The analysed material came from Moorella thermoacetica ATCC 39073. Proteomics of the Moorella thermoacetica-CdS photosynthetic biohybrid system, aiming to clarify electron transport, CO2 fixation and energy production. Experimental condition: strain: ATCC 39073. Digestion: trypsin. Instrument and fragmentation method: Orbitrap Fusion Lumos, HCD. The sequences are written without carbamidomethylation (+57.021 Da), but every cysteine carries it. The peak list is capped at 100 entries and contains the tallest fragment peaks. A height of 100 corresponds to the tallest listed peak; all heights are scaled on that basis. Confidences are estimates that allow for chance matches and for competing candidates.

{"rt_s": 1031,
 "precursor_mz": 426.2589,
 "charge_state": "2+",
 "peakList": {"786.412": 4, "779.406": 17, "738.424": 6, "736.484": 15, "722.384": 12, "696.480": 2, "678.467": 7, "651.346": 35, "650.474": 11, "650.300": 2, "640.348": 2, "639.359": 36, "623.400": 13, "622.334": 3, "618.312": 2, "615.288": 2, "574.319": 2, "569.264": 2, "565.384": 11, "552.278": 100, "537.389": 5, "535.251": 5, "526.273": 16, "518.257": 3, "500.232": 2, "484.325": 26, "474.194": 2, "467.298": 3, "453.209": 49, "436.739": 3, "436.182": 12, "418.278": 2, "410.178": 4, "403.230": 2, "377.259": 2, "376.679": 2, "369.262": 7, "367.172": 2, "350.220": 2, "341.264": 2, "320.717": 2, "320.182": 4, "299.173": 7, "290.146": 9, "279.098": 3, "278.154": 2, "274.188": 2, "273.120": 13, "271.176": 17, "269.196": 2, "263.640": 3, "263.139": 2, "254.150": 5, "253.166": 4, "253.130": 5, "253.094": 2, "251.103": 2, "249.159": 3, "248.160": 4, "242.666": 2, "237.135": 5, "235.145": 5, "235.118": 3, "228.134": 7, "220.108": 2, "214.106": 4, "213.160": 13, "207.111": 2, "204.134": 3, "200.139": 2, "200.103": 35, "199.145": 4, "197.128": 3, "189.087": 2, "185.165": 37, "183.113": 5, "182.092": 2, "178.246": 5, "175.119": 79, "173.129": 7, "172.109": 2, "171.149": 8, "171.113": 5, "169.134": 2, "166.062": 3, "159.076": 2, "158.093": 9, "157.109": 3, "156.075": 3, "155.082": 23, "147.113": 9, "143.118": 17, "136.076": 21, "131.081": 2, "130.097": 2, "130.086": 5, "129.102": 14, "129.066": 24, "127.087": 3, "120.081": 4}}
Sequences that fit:
#1 LVLVHDR	98%
Theoretical neutral mass: 850.5025 Da
Precursor error: +0.9 ppm
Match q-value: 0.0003
Neutral mass: 850.503 Da
Annotated peaks:
* 175.12 = y1
* 290.15 = y2
* 526.27 = y4
* 263.64 = y4++
* 639.36 = y5
* 320.18 = y5++
* 738.42 = y6
* 213.16 = b2
* 157.11 = y1-H2O
* 158.09 = y1-NH3
* 273.12 = y2-NH3
* 410.18 = y3-NH3
* 622.33 = y5-NH3
* 185.17 = a2
* 350.22 = internal-LVH
Likely co-fragmented peptide: VLRPVIR (2+, m/z 426.79): b3 369.26, y4 484.33, b5 565.38, b6 678.47